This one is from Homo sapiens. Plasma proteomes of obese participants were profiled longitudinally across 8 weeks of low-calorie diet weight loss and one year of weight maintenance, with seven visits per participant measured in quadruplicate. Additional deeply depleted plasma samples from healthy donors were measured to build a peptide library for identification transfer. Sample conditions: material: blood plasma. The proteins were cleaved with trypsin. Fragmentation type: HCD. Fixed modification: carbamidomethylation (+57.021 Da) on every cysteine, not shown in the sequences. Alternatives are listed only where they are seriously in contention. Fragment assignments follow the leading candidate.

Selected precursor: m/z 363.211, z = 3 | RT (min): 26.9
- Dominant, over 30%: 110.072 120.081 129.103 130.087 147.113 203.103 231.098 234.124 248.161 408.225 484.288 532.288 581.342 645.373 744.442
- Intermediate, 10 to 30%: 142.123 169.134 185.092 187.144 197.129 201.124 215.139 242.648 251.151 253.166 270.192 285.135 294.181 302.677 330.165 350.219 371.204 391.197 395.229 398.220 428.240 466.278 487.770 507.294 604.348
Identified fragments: 147.113 -> y1 +K | 248.161 -> y2 +T | 395.229 -> y3 +F | 532.288 -> y4 +H | 645.373 -> y5 +L | 744.442 -> y6 +V | 487.770 -> y8^2 +TQ(deam) | 215.139 -> b2 +IT | 129.103 -> y1-H2O | 130.087 -> y1-NH3 | 428.240 -> y7-H2O^2 | 197.129 -> b2-H2O | 187.144 -> a2 | 330.165 -> int TQ(deam)V | 350.219 -> int VLH | 398.220 -> int LHF | 110.072 -> Imm-H | 120.081 -> Imm-F
Match: ITQ(deam)VLHFTK, probability 0.99
Modifications: deamidation on Q3
Molecular formula: C51H82N12O14
Theoretical neutral mass: 1086.6073 Da
Backbone bonds with an ion: 8 of 8
Stretches of unproven order: none
Likely also present: LRVDPVNFK [z=3] - 270.192 -> b2 | 294.181 -> y2 | 408.225 -> y3 | 484.288 -> b4 | 507.294 -> y4 | 581.342 -> b5 | 604.348 -> y5